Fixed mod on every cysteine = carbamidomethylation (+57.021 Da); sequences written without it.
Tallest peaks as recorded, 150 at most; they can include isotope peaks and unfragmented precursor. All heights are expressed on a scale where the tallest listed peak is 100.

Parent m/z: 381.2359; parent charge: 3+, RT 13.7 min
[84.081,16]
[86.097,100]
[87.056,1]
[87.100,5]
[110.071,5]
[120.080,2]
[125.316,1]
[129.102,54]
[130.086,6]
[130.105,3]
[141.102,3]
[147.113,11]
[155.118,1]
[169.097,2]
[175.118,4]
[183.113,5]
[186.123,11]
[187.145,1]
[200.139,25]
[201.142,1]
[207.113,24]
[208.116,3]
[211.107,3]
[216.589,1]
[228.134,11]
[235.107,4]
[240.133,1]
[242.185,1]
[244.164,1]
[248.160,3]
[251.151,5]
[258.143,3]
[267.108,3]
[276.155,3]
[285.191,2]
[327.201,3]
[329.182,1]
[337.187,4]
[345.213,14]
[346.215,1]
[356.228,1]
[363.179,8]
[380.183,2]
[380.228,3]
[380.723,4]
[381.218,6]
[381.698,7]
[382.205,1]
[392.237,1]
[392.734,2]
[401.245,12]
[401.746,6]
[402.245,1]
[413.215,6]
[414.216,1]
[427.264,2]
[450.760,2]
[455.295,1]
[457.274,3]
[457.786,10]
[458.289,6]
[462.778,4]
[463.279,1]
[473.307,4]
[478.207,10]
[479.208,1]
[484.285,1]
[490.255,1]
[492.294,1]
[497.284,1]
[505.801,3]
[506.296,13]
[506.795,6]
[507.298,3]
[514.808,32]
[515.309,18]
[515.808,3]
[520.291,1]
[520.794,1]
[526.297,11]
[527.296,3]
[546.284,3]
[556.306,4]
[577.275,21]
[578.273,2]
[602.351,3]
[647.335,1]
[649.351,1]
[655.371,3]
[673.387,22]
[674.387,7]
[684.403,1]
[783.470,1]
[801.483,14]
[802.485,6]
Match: INIKAEKPTK
Reliability: near certain
PTMs: none; Formula: C51H92N14O15; Theoretical neutral mass: 1140.6867 Da; Precursor mass error: -0.7 ppm; Intensity explained: 70%; Cleavages seen: 9 of 9; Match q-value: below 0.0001; Protein match: Uncharacterized protein (100118565, A0A7M6UW47); Organism: Nasonia vitripennis; Observed mass: 1140.686 Da; Order taken from the database: none
Peak labels:
  84.081 K-NH3 immonium
  86.097 L/I immonium
  87.056 N immonium
  87.100 L/I immonium isotope
  129.102 y(1)-H2O
  130.086 y(1)-NH3
  130.105 y(1)-H2O isotope
  147.113 y(1)
  200.139 a(2)
  201.142 a(2) isotope
  211.107 b(2)-NH3
  228.134 b(2)
  240.133 internal-EK-H2O
  242.185 internal-IK
  248.160 y(2)
  258.143 internal-EK
  327.201 y(3)-H2O
  329.182 internal-KAE
  345.213 y(3)
  346.215 y(3) isotope
  356.228 internal-NIK
  392.237 y(7)-H2O++
  392.734 y(7)-NH3++
  401.245 y(7)++
  401.746 y(7)++ isotope
  402.245 y(7)++ 2nd isotope
  427.264 internal-NIKA
  455.295 y(4)-H2O
  457.274 internal-KAEK
  457.786 y(8)++
  458.289 y(8)++ isotope
  473.307 y(4)
  505.801 y(9)-H2O++
  506.296 y(9)-NH3++
  506.795 y(9)-NH3++ isotope
  507.298 y(9)-NH3++ 2nd isotope
  514.808 y(9)++
  515.309 y(9)++ isotope
  515.808 y(9)++ 2nd isotope
  602.351 y(5)
  655.371 y(6)-H2O
  673.387 y(6)
  674.387 y(6) isotope
  783.470 y(7)-H2O
  801.483 y(7)
  802.485 y(7) isotope
Another precursor seems to contribute: GKVDGMR (2+), giving y(1) 175.118, b(2) 186.123, b(3) 285.191, y(3) 363.179, y(4) 478.207, y(5) 577.275

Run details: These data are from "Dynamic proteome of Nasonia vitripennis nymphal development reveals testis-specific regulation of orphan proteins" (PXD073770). The sample analysed here came from Nasonia vitripennis. enzyme=trypsin. These spectra were measured on Q Exactive HF.